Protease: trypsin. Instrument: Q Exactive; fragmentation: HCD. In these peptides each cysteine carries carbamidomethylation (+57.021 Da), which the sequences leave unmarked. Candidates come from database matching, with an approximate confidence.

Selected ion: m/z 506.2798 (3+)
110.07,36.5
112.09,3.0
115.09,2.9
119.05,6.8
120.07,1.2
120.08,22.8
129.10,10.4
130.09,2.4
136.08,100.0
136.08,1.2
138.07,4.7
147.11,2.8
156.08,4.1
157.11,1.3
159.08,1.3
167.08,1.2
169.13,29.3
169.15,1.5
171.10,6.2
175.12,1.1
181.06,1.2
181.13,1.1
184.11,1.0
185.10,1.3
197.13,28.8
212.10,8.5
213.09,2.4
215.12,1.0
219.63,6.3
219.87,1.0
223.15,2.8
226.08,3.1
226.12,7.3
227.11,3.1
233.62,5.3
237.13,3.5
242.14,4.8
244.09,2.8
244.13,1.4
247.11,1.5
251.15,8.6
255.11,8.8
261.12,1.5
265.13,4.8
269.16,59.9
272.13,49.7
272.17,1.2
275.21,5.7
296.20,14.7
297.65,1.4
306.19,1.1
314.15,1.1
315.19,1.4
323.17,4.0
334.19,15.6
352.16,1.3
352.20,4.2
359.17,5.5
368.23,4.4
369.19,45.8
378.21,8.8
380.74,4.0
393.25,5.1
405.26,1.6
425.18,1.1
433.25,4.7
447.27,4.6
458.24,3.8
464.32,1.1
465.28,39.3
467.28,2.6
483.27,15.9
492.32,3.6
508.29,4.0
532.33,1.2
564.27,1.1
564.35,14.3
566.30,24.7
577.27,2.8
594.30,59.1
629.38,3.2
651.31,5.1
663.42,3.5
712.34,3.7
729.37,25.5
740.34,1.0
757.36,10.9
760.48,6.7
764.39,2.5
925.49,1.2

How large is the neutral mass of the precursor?
Taking the proton mass 1.00728 off the m/z and then multiplying by 3 gives 1515.818 Da.

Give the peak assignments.
y2 +HL = 269.16, y3 +V = 368.23, y4 +P = 465.28, y5 +V = 564.35, y6 +V = 663.42, y7 +P = 760.48, y7(2+) = 380.74, b2 +RD = 272.13, b3 +P = 369.19, b3(2+) = 185.10, b4(2+) +P = 233.62, b5 +Q = 594.30, b5(2+) = 297.65, b6 +Y = 757.36, y2-H2O = 251.15, y4-H2O = 447.27, b2-NH3 = 255.11, b3-NH3 = 352.16, b5-NH3 = 577.27, b10-H2O(2+) = 566.30, a6 = 729.37, internal PV-CO = 169.13, internal PV = 197.13, internal DP = 213.09, internal PQ = 226.12, internal VH = 237.13, internal YP = 261.12, internal PVV = 296.20, internal PPQ = 323.17, internal PVH = 334.19, internal PVVP = 393.25, internal VPVH = 433.25, internal PVVPV = 492.32, internal PVVPVH = 629.38, imm. H = 110.07, imm. R-NH3 = 112.09, imm. Y = 136.08

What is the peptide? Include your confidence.
1) RDPPQYPVVPVHL [0.99]

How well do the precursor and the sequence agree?
We calculate m/z 506.2805, so the error is -1.5 ppm.

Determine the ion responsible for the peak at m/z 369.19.
The peak at m/z 369.19 belongs to b3, i.e. the first 3 residues (RDP), charge 1+.